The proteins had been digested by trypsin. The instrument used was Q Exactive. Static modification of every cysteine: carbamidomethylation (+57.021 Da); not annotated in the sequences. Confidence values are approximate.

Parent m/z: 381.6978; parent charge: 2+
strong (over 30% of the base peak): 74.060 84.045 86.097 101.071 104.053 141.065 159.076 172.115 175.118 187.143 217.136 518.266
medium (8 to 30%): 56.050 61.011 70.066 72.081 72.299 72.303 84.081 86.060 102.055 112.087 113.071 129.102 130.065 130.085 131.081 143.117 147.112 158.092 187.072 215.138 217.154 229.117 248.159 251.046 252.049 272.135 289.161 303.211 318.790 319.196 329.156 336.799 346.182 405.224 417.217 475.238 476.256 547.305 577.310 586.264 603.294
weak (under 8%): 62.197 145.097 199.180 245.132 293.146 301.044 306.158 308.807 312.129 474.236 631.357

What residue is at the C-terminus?
R (arginine).

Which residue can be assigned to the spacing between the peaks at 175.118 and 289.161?
For a gap of 114.043, the match is asparagine (N), with residue mass 114.043.

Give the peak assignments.
y1 at 175.118 | y2 at 289.161 | y5 at 518.266 | y6 at 631.357 | b2 at 245.132 | b3 at 346.182 | b4 at 417.217 | b5 at 474.236 | y1-NH3 at 158.092 | y2-NH3 at 272.135 | y3-NH3 at 329.156 | a2 at 217.136 | imm(T) at 74.060 | imm(L/I) at 86.097 | imm(M) at 104.053 | imm(R-NH3) at 112.087

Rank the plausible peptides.
MITAGNR (0.98)

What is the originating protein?
Valine--tRNA ligase (valS, A0A0K2GDE5), residues 441 to 447.

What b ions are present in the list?
b2, b3, b4 and b5.

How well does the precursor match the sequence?
Calculation gives m/z 381.7000, hence an error of -5.7 ppm.

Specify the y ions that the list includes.
y1, y2, y5 and y6.